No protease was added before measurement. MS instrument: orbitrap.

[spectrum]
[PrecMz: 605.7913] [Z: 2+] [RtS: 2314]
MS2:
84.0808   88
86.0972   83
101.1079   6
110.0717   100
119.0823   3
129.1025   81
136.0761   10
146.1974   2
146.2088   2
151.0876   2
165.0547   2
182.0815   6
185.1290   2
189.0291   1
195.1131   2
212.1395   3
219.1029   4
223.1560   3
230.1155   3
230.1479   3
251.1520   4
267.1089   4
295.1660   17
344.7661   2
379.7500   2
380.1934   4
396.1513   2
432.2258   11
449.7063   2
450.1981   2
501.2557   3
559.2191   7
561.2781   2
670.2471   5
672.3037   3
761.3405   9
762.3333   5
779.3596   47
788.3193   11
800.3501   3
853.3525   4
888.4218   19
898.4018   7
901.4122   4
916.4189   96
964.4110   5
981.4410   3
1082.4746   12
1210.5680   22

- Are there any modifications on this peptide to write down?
  Negative.

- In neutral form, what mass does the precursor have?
  1209.568 Da, from (m/z − 1.00728) × 2.

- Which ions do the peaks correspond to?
  182.0815	y1 +Y
295.1660	y2 +I
432.2258	y3 +H
981.4410	y7
1082.4746	y8 +T
230.1479	b2 +KT
779.3596	b6
916.4189	b7 +H
672.3037	y5-H2O
964.4110	y7-NH3
212.1395	b2-H2O
762.3333	b6-NH3
898.4018	b7-H2O
449.7063	b7-H2O++
450.1981	b7-NH3++
101.1079	a1
888.4218	a7
223.1560	internal HI-CO
230.1155	internal TQ
251.1520	internal HI
267.1089	internal EH
380.1934	internal EHI
396.1513	internal EEH
559.2191	internal YEEH
84.0808	imm. K-NH3
86.0972	imm. L/I
110.0717	imm. H
136.0761	imm. Y

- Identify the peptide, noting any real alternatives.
  KTQYEEHIY - near certain